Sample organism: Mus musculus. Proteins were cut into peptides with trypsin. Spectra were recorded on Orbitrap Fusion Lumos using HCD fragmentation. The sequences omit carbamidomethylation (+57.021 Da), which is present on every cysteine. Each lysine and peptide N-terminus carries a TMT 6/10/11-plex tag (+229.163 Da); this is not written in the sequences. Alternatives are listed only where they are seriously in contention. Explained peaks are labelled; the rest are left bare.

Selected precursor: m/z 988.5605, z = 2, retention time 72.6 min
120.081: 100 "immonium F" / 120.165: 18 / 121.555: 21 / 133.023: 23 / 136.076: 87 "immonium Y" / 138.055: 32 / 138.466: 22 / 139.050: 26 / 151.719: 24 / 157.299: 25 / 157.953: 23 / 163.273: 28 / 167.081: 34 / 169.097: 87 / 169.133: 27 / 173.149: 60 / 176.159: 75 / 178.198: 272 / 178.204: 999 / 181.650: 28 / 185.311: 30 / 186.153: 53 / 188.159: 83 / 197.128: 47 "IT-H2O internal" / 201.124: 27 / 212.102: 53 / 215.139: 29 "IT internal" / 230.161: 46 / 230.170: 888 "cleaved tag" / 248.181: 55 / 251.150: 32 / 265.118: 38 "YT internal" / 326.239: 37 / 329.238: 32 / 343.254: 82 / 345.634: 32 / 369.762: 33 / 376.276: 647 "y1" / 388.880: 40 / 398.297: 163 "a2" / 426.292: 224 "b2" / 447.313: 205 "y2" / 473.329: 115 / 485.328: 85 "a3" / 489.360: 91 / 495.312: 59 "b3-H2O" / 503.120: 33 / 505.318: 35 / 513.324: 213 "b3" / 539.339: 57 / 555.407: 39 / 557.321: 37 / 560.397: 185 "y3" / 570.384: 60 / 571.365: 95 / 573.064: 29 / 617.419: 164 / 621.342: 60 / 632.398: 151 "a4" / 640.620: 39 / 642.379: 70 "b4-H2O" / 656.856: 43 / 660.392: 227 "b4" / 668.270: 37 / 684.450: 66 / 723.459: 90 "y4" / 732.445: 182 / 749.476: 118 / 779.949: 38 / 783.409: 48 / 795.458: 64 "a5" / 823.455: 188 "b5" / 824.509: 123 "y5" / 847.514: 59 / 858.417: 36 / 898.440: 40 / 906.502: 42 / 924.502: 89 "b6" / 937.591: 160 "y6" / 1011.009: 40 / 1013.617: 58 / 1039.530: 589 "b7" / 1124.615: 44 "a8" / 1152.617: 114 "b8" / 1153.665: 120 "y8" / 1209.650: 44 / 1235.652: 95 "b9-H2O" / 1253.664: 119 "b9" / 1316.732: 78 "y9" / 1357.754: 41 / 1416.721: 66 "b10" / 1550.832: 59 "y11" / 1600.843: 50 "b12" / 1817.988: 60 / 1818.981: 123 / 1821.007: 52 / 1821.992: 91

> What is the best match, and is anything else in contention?
- PVSFYTDITYLAK [near certain]